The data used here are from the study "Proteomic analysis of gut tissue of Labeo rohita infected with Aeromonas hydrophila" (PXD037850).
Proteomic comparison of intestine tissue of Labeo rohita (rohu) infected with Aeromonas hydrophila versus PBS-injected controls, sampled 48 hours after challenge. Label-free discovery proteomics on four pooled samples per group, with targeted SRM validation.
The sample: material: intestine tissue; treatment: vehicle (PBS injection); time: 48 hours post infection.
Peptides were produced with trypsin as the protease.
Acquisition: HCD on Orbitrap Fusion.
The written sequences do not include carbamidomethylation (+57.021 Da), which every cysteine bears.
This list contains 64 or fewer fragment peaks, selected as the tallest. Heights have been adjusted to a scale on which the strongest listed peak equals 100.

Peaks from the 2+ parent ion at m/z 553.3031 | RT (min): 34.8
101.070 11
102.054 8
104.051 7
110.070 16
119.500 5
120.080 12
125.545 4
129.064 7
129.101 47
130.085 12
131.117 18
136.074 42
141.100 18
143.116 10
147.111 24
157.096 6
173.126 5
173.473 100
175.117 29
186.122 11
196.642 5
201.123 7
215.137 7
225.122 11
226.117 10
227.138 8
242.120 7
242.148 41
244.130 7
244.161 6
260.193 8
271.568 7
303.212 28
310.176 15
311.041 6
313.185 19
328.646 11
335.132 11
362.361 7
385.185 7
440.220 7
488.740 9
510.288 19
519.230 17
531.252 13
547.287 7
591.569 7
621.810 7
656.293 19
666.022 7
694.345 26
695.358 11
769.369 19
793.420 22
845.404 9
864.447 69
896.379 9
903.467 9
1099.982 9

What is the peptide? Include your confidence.
LQAVFEDKR
Match confidence: 99%

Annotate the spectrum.
imm Q at 101.070, imm E at 102.054, imm F at 120.080, y1 at 175.117, b2-NH3 at 225.122, b2 at 242.148, y2 at 303.212, b3 at 313.185, y5 at 694.345, y6 at 793.420, y7 at 864.447

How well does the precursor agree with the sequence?
By calculation the m/z is 553.3037, which means an error of -1.0 ppm.

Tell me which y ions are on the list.
y1, y2, y5, y6 and y7.

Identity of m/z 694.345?
The ion at m/z 694.345 is y5, corresponding to the last 5 residues (FEDKR), charge 1+.